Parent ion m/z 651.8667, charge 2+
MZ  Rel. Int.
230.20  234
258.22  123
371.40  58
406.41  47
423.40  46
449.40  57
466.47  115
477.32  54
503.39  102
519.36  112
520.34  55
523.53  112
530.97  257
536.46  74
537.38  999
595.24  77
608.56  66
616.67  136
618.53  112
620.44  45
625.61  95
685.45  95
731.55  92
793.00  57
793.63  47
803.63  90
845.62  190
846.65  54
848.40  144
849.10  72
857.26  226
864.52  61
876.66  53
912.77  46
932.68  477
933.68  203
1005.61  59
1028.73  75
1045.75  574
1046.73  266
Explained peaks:
503.39,y4
618.53,y5
731.55,y6
845.62,y7
423.40,y7^2+
932.68,y8
1045.75,y9
523.53,y9^2+
258.22,b2
371.40,b3
685.45,b6
230.20,a2
846.65,y7 iso1
933.68,y8 iso1
1046.73,y9 iso1
Proposed peptide: (cam)-SLLSNLDEVKK
How sure: 40%
Measured neutral mass: 1301.719 Da

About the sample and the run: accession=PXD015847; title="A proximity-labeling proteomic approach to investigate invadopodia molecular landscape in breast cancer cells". Taxon: Homo sapiens. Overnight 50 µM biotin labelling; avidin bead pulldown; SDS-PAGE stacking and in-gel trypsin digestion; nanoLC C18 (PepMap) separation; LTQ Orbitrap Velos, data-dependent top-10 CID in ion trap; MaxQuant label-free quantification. Proteins were digested with trypsin. The instrument in this experiment was LTQ Orbitrap Velos. MS2 resolution: low (0.5 m/z tolerance).